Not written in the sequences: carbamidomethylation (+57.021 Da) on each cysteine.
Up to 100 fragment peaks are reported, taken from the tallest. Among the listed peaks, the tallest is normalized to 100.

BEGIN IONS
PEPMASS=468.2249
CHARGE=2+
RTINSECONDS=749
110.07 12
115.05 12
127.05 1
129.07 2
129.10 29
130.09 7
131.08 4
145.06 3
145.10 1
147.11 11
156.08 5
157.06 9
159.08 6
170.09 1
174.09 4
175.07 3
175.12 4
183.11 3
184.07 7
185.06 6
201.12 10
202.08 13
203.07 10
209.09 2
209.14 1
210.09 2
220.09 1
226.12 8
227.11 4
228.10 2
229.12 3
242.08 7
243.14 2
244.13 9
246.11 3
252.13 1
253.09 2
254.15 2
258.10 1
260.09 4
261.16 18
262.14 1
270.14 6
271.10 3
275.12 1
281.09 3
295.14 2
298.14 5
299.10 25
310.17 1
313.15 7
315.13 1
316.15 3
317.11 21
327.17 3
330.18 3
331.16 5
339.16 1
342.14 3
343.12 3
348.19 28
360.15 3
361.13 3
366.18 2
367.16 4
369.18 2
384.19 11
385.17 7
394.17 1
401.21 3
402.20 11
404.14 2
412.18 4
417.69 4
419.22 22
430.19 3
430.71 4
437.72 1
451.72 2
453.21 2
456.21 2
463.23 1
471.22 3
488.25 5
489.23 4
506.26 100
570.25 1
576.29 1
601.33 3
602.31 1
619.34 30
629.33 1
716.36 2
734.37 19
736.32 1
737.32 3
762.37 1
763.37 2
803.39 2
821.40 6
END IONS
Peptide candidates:
  GGSDISASNK (confidence 99%)
Chemical formula: C36H62N12O17
Calculated monoisotopic mass: 934.4356 Da
Error: -0.4 ppm
Backbone bonds with an ion: 8 of 9
Source protein: Myosin-binding protein C, cardiac-type (MYBPC3, Q14896)
Protein positions: 45-54
Organism: Homo sapiens
Precursor neutral mass: 934.435 Da
Peaks accounted for: 506.26 (y5); 619.34 (y6); 129.10 (y1-18); 348.19 (y3); 299.10 (b4-18); 419.22 (y4); 317.11 (b4); 734.37 (y7); 261.16 (y2); 202.08 (b3); 115.05 (b2); 402.20 (y4-17); 147.11 (y1); 203.07 (SD internal); 201.12 (IS internal); 244.13 (y2-17); 184.07 (b3-18); 130.09 (y1-17); 242.08 (GSD-18 internal); 159.08 (SA internal); 821.40 (y8); 185.06 (SD-18 internal); 298.14 (SDI-18 internal); 331.16 (y3-17); 488.25 (y5-18); 430.71 (y9-18(2+)); 489.23 (y5-17); 260.09 (GSD internal); 131.08 (SA-28 internal); 174.09 (a3); 412.18 (b5-18); 316.15 (SDI internal); 175.07 (SD-28 internal); 246.11 (SAS internal); 229.12 (DI internal); 401.21 (y4-18); 183.11 (IS-18 internal); 360.15 (SASN internal); 145.06 (GS internal); 430.19 (b5); 601.33 (y6-18); 330.18 (y3-18); 228.10 (SAS-18 internal); 243.14 (y2-18); 803.39 (y8-18); 716.36 (y7-18); 602.31 (y6-17); 127.05 (GS-18 internal); 310.17 (y6(2+)); 570.25 (b7-18)

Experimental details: Sample origin: Homo sapiens. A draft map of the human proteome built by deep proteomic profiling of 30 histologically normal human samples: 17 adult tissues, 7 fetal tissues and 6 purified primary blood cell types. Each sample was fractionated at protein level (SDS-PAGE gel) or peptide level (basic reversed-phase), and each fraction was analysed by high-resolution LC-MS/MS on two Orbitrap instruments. Sample conditions: clinical group: histologically normal; time: adult; material: heart; extract: SDS-PAGE gel protein fractionation; method: gel fractionation, LTQ Orbitrap Elite; fraction: 08. Digestion: trypsin. The peptide ions were fragmented by HCD.